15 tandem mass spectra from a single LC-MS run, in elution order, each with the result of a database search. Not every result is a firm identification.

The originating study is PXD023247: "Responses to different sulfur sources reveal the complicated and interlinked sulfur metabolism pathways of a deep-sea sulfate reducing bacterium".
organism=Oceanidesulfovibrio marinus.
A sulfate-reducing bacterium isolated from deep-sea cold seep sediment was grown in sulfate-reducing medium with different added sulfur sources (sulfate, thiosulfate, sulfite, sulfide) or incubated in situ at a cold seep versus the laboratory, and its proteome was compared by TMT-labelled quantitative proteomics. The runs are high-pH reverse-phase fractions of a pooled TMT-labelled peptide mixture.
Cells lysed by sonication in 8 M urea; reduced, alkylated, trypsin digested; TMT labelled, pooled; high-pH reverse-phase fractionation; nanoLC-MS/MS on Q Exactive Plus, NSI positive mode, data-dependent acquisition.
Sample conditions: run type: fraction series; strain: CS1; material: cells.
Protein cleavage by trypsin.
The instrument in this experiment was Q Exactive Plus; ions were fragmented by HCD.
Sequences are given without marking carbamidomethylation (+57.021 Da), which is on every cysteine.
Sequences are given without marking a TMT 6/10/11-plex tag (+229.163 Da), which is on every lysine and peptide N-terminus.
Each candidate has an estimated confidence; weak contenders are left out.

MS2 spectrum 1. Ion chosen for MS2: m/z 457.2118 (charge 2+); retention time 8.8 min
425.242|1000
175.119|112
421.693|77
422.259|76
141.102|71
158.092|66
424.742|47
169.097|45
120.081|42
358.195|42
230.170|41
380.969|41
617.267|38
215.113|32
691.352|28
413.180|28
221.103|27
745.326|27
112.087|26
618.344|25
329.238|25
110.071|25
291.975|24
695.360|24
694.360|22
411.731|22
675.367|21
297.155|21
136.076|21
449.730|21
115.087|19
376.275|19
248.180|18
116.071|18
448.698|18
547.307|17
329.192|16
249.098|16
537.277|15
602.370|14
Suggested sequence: unidentified

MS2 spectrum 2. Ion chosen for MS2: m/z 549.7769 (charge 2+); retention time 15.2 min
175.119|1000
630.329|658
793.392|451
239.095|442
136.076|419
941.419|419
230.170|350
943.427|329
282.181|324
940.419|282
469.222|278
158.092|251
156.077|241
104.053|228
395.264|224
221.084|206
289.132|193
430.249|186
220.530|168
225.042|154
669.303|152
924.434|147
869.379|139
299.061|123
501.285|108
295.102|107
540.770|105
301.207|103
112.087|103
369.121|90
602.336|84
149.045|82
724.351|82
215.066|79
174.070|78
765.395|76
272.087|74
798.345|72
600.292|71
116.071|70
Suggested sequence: AEAEYMR - 85%; or another sequence or form - 15%
Mods: only the fixed ones | Calculated mass: 1097.5378 Da
Peak assignments:
Imm-M: 104.053
Imm-R-NH3: 112.087
Imm-Y: 136.076
y1-NH3: 158.092
y1: 175.119
tag ion: 230.170
y2-NH3: 289.132
b1: 301.207
b2: 430.249
y3: 469.222
b3: 501.285
precursor-H2O²⁺: 540.770
a4: 602.336
b4: 630.329
y5: 669.303
a5: 765.395
b5: 793.392
y6: 798.345
b6: 924.434

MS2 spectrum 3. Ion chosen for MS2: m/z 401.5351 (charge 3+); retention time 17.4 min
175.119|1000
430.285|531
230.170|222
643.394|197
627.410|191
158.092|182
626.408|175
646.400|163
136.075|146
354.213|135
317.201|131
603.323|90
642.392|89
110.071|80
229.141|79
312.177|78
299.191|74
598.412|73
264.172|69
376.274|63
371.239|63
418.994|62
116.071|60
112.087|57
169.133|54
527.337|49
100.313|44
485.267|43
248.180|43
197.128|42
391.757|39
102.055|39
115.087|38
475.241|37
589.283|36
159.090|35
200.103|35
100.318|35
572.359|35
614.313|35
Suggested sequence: no confident match

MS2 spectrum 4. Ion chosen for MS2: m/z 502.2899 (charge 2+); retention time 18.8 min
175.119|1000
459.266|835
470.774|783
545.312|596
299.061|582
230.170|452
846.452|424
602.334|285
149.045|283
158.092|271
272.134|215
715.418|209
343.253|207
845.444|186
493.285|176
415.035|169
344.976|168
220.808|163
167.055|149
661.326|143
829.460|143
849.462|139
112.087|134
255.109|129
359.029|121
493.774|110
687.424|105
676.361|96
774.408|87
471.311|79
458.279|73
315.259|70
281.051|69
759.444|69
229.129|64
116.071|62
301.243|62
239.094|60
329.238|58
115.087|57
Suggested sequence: LSDGLNR - 75%; or another sequence or form - 25%
Peak assignments:
Imm-R-NH3: 112.087
y1-NH3: 158.092
y1: 175.119
tag ion: 230.170
y2-NH3: 272.134
a1: 315.259
b1: 343.253
y4: 459.266
precursor-H2O²⁺: 493.285
precursor-NH3²⁺: 493.774
b3: 545.312
b4: 602.334
y6: 661.326
a5: 687.424
b5: 715.418
b6: 829.460

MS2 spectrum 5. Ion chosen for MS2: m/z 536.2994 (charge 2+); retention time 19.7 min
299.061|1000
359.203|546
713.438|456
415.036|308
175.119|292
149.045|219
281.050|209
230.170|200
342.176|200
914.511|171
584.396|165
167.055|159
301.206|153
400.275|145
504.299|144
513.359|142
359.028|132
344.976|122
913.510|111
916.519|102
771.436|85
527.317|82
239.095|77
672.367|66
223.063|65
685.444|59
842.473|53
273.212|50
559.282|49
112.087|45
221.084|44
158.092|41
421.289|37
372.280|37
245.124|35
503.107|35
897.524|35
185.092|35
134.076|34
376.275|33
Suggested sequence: no peptide assigned
Part of the spectrum fits: AVLAEPSR (2+, m/z 536.32): y1 175.119, y3 359.203, b2 400.275, b3 513.359, y5 559.282, b4 584.396, y6 672.367, b5 713.438, y7 771.436, b7 897.524

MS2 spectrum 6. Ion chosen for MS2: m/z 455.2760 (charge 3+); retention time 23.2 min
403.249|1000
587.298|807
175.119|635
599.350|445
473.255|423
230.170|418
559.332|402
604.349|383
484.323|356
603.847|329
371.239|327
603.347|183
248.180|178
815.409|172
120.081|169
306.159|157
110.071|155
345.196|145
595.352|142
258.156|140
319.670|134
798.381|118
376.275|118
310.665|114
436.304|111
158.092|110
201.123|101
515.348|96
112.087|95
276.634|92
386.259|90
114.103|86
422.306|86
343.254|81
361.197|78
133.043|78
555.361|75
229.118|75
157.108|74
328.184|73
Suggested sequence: no reliable match

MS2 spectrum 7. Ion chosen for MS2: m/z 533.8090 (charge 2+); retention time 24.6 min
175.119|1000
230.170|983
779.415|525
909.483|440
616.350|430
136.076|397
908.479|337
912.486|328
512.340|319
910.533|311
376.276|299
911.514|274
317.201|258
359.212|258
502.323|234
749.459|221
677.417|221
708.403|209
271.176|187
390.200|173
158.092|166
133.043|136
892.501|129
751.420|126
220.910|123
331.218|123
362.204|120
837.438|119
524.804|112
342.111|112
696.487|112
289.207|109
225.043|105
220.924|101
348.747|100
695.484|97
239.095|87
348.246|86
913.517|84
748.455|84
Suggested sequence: ESLGYIR - 35%; or another sequence or form - 65%
Peak assignments:
Imm-Y: 136.076
y1-NH3: 158.092
y1: 175.119
tag ion: 230.170
y2-NH3: 271.176
a1: 331.218
b1: 359.212
precursor-H2O²⁺: 524.804
b4: 616.350
y6: 708.403
a5: 751.420
b5: 779.415
b6: 892.501

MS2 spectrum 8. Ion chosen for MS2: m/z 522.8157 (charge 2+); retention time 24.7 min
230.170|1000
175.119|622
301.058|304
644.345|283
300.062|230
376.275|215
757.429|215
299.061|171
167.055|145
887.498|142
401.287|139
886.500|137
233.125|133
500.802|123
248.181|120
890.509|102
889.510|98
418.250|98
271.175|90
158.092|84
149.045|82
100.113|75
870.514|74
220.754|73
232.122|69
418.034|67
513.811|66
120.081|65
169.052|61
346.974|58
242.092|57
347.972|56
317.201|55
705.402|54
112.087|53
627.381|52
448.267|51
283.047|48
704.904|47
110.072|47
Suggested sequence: STPELLR - 75%; or another sequence or form - 25%
Peak assignments:
Imm-R-NH3: 112.087
y1-NH3: 158.092
y1: 175.119
tag ion: 230.170
y2-NH3: 271.175
b1: 317.201
y3: 401.287
b2: 418.250
precursor-H2O²⁺: 513.811
y5: 627.381
b4: 644.345
b5: 757.429
b6: 870.514

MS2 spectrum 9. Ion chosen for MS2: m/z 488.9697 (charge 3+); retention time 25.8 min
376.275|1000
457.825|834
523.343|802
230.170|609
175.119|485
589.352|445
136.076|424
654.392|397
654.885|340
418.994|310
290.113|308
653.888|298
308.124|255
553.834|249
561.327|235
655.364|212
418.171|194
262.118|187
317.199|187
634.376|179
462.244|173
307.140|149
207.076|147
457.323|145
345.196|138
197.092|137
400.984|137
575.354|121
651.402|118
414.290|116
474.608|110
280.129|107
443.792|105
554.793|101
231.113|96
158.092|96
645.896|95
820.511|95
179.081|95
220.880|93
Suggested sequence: GKLEGYALR - 55%; or another sequence or form - 45%
Peak assignments:
Imm-Y: 136.076
y1-NH3: 158.092
y1: 175.119
tag ion: 230.170
b4²⁺: 443.792
b6²⁺: 553.834
b7²⁺: 589.352
b8²⁺: 645.896

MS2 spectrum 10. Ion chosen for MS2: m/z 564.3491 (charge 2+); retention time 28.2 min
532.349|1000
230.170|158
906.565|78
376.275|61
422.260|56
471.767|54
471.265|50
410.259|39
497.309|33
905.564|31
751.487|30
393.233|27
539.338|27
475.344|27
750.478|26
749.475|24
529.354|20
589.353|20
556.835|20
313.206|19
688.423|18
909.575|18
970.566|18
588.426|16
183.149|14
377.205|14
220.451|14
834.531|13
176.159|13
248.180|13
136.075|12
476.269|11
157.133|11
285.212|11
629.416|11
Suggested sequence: no confident match

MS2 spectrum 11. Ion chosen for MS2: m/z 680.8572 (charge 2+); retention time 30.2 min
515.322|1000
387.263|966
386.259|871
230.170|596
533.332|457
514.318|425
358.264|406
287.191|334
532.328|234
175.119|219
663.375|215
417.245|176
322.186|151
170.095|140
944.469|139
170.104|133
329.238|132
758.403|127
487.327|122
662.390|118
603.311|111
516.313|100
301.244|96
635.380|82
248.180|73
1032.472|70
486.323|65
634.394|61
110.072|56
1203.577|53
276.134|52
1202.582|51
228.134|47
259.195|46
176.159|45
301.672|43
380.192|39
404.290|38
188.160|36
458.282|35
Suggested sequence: VWQDADIER - 65%; or another sequence or form - 35%
Peak assignments:
y1: 175.119
tag ion: 230.170
a1: 301.244
b1: 329.238
y3: 417.245
a2: 487.327
b2: 515.322
y5: 603.311
b4: 758.403
b6: 944.469
y8: 1032.472

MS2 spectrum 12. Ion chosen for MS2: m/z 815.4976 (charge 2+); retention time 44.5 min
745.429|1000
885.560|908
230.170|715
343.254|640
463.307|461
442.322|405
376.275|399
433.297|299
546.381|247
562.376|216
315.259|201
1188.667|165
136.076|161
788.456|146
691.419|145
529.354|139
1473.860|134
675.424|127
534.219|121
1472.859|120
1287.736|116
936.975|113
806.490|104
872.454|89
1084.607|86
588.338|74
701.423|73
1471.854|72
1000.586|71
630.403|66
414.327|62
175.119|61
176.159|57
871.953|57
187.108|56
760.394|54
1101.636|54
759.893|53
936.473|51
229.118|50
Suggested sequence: unidentified

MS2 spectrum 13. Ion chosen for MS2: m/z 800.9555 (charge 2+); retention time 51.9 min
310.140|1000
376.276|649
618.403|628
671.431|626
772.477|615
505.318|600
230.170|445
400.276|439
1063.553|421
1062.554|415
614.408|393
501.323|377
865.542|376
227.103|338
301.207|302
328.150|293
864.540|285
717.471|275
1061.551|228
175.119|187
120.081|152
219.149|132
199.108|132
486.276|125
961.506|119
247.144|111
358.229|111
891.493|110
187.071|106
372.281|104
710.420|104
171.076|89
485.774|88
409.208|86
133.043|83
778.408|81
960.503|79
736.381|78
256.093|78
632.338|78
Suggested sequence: QYWALPPIIDR - 45%; or another sequence or form - 55%
Peak assignments:
y1: 175.119
tag ion: 230.170
b1: 358.229
y6: 710.420
b4: 778.408
b5: 891.493

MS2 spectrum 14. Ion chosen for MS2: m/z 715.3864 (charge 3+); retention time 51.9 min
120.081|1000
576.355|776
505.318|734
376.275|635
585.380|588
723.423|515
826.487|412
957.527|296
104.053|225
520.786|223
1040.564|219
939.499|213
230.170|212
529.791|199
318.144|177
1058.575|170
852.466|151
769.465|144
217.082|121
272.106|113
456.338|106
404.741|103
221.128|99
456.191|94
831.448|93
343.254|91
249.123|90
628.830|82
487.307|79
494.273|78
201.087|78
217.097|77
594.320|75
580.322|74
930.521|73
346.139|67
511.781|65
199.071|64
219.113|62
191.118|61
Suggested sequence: LEIAMDRM[+15.9949]ERFMK - 15%; or LEIAMDRMERFM[+15.9949]K - 15%; or another sequence or form - 70%
Peak assignments under the best match:
Imm-M: 104.053
Imm-F: 120.081
tag ion: 230.170
b1: 343.254
y1: 376.275
b7-H2O²⁺: 520.786
b7²⁺: 529.791
b3: 585.380
b7-H2O: 1040.564
b7: 1058.575

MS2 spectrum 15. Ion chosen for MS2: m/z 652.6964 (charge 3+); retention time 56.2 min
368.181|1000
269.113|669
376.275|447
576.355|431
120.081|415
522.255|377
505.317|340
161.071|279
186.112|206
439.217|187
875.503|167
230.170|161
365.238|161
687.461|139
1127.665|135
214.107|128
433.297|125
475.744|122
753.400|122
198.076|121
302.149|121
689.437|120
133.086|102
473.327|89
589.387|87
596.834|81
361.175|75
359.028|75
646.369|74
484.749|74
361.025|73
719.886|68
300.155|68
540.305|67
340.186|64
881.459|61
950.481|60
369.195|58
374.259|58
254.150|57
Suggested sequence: none found